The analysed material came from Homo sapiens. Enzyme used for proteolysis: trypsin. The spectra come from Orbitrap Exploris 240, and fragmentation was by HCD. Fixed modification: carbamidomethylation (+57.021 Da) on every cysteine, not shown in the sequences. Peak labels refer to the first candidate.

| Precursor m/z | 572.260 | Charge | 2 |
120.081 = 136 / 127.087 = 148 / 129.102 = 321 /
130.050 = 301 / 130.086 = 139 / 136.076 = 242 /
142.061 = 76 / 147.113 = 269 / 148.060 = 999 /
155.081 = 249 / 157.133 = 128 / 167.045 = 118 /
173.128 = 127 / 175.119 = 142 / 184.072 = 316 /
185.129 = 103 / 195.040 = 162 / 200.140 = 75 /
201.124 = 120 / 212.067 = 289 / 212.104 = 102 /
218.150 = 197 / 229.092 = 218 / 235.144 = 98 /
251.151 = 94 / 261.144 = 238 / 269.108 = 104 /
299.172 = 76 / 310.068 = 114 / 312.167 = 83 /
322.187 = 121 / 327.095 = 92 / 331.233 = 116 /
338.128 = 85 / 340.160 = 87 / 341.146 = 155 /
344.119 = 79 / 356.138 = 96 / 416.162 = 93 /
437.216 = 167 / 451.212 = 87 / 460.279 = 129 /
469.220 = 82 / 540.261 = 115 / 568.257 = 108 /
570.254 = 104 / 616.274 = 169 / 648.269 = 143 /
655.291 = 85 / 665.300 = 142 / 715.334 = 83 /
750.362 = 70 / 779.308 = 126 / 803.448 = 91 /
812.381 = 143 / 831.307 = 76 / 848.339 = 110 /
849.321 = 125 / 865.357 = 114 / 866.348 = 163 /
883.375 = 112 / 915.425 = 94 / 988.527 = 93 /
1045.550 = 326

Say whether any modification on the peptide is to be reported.
No, none to report.

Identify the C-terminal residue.
Glutamate, written E.

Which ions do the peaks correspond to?
| m/z | ion |
|---|---|
| 148.060 | y_1 +E |
| 261.144 | y_2 +L |
| 616.274 | y_5 +HMS |
| 915.425 | y_8 +DAL |
| 229.092 | b_2 +NN |
| 344.119 | b_3 +D |
| 665.300 | b_6 +ALH |
| 883.375 | b_8 +MS |
| 130.050 | y_1-H2O |
| 212.067 | b_2-NH3 |
| 327.095 | b_3-NH3 |
| 648.269 | b_6-NH3 |
| 779.308 | b_7-NH3 |
| 865.357 | b_8-H2O |
| 866.348 | b_8-NH3 |
| 322.187 | internal ALH |
| 338.128 | internal HMS-H2O |
| 356.138 | internal HMS |
| 437.216 | internal DALH |
| 469.220 | internal LHMS |

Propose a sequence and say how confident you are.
{"NNDALHMSLE": 0.99}